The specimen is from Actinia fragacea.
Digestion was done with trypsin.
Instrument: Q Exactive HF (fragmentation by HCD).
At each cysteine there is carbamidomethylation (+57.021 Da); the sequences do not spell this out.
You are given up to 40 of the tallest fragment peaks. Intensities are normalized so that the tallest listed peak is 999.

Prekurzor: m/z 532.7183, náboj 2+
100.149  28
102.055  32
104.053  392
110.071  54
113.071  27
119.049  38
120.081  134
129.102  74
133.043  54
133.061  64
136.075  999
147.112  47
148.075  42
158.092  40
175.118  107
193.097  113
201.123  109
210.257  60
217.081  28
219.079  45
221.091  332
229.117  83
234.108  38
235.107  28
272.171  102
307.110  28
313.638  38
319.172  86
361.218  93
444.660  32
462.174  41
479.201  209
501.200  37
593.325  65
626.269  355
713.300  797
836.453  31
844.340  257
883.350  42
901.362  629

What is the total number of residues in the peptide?
A total of 9 residues.

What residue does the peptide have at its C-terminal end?
Arginine [R].

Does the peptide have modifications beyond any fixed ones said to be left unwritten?
Negative.

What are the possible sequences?
#1 YGMSFCSGR	99%

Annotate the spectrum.
175.118 y1; 319.172 y3; 479.201 y4; 626.269 y5; 313.638 y5^2+; 713.300 y6; 844.340 y7; 901.362 y8; 221.091 b2; 158.092 y1-NH3; 462.174 y4-NH3; 883.350 y8-H2O; 193.097 a2; 219.079 internal MS; 235.107 internal SF; 104.053 imm. M; 120.081 imm. F; 133.043 imm. C(cam); 136.075 imm. Y

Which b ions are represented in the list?
b2.

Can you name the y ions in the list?
y1, y3, y4, y5, y6, y7 and y8.